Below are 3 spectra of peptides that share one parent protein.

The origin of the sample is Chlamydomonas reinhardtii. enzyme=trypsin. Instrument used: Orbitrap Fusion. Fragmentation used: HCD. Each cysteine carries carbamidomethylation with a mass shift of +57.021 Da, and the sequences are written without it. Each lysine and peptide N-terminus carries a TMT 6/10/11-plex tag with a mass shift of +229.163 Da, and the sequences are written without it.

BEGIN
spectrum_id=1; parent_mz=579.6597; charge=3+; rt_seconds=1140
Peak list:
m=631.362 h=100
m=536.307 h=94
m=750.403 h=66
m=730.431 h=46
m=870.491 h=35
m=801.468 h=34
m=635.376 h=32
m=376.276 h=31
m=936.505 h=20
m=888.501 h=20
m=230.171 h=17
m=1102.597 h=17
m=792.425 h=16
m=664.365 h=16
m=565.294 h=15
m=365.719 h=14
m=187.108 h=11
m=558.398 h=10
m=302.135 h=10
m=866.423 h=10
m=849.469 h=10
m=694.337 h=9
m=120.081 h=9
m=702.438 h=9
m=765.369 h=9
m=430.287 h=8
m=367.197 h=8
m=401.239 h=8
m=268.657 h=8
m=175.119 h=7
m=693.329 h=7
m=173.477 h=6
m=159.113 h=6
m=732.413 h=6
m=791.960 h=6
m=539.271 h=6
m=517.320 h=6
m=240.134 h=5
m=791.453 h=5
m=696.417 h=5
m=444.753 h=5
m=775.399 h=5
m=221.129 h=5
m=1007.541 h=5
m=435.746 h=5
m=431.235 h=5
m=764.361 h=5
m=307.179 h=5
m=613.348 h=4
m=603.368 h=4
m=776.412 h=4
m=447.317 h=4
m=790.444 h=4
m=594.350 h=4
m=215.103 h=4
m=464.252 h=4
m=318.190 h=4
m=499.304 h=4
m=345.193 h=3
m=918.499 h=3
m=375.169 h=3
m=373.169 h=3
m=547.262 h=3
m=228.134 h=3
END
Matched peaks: VS-CO internal 159.113, VS internal 187.108, VD internal 215.103, tag ion 230.171, y2^2 268.657, SVD internal 302.135, y3^2 318.190, y1 376.276, b2 430.287, b3-H2O 499.304, b3 517.320, y2 536.307, a4 603.368, b4-H2O 613.348, b4 631.362, y3 635.376, a5 702.438, b5 730.431, y4 750.403, b6 801.468, y5 849.469, b7-H2O 870.491, b7 888.501, y6-H2O 918.499, y6 936.505, y7 1007.541, b9 1102.597
Top candidate: TVSNVASVDVCK
Confidence: confident
Not ruled out: none in contention

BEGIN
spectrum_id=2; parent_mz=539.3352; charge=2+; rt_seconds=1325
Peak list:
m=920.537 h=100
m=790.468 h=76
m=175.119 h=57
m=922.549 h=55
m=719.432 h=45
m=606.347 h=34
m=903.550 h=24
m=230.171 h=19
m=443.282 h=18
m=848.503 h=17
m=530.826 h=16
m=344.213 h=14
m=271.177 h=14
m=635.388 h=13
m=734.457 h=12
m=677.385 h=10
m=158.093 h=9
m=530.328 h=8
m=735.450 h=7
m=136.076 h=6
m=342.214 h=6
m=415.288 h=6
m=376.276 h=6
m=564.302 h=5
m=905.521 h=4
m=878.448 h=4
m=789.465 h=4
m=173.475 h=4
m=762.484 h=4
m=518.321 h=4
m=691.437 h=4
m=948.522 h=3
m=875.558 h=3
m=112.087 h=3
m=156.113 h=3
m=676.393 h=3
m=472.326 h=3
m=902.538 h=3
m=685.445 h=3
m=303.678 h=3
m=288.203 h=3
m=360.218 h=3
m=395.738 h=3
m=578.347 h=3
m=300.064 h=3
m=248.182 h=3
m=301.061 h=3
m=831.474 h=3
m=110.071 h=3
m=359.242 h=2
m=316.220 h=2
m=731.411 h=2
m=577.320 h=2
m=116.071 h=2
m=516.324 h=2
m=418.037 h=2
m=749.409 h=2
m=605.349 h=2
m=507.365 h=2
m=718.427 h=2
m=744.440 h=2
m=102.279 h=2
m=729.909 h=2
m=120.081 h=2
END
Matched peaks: immonium R-NH3 112.087, immonium Y 136.076, y1-NH3 158.093, y1 175.119, tag ion 230.171, y2-NH3 271.177, y2 288.203, a1 316.220, y3-NH3 342.214, b1 344.213, y3 359.242, a2 415.288, b2 443.282, y4 472.326, parent-H2O^2 530.328, parent-NH3^2 530.826, a3 578.347, b3 606.347, y5 635.388, a4 691.437, b4 719.432, y6 734.457, b5 790.468, a6 875.558, b6 903.550
Top candidate: NVYLALR
Confidence: confident
Not ruled out: none in contention

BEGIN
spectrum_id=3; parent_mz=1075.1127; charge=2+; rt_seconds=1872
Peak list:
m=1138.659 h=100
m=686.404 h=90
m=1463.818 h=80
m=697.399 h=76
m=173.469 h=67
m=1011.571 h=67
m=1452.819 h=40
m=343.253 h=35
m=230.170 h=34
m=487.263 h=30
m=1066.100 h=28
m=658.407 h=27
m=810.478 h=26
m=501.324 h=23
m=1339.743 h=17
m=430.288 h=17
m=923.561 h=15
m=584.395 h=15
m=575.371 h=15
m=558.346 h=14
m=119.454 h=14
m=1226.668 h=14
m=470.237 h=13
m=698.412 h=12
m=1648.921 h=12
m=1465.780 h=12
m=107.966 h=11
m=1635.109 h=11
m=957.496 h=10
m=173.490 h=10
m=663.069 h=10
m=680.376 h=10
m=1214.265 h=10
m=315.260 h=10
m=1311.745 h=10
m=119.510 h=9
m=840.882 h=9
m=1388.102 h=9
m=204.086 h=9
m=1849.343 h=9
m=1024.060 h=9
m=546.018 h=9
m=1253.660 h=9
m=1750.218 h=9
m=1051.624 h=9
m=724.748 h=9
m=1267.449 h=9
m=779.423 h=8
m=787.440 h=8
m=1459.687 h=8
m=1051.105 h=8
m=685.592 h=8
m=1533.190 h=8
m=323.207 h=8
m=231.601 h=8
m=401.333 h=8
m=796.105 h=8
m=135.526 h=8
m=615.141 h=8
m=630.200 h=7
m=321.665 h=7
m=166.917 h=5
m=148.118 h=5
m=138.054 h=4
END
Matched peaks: tag ion 230.170, a1 315.260, b1 343.253, b2 430.288, y5-NH3 470.237, y5 487.263, b3 501.324, b4 558.346, a5 658.407, y7-NH3 680.376, b5 686.404, y7 697.399, y15-H2O^2 787.440, y8 810.478, y9 923.561, b8 1011.571, y10 1051.624, parent-H2O^2 1066.100, y11 1138.659, b10 1226.668, a11 1311.745, b11 1339.743, b12 1452.819, y14 1463.818, y16 1648.921
Top candidate: LSAGQPLDSQLLPLPAGSR
Confidence: confident
Not ruled out: none in contention

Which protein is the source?
Apple domain-containing protein (CHLRE_16g692200v5, A0A2K3CSI6).

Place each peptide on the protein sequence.
LSAGQPLDSQLLPLPAGSR (84-102), NVYLALR (368-374), TVSNVASVDVCK (622-633).

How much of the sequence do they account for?
Residues covered: 38; residues in the protein: 878; coverage: 4%.